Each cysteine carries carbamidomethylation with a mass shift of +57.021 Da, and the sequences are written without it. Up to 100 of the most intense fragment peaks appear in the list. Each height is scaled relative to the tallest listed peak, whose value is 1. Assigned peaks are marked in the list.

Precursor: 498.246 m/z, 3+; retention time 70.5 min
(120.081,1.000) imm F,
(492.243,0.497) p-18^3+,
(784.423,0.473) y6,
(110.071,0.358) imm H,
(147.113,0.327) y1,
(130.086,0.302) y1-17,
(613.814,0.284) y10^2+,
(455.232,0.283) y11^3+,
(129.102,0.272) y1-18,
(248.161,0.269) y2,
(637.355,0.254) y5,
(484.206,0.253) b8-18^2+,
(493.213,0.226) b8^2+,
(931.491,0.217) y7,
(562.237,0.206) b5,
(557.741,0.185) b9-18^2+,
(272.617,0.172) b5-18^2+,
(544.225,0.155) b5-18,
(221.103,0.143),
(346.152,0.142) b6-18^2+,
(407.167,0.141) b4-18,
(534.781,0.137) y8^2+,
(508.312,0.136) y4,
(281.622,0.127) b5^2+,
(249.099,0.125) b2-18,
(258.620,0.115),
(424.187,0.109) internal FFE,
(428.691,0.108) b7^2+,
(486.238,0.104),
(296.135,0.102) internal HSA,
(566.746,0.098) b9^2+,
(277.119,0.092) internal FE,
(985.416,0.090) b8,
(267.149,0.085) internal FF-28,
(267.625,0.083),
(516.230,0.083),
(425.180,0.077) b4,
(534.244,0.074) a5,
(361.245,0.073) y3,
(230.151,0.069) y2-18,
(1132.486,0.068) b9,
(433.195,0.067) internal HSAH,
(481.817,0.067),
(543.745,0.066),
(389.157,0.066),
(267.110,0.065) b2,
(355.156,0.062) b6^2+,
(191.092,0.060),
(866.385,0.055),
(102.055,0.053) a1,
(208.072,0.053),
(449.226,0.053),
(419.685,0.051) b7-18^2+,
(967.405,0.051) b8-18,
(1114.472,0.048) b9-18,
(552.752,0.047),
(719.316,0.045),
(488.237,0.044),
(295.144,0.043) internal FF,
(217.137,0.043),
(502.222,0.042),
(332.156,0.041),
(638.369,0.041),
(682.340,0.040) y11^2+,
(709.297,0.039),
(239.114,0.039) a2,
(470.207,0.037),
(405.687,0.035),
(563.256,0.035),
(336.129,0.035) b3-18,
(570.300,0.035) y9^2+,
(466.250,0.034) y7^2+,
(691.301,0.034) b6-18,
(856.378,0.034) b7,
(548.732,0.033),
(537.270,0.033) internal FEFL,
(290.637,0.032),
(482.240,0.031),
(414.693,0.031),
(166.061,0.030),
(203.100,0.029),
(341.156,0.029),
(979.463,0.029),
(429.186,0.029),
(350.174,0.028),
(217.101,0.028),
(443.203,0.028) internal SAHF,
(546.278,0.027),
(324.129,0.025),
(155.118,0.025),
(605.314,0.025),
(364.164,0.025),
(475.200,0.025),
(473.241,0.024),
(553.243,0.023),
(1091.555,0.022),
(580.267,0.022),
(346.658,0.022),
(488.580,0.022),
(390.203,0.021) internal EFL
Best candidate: (+42.01)-SHSAHFFEFLTK
Assignment confidence: confident
Mods: acetylation on the N-terminus
Molecular formula: C71H97N17O19
Calculated monoisotopic mass: 1491.7147 Da
Bonds covered: 11 of 11
Neutral mass: 1491.716 Da
Order not fixed by the main ion series: none

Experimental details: Source organism: Homo sapiens. Protein cleavage by trypsin. Fragmentation = HCD.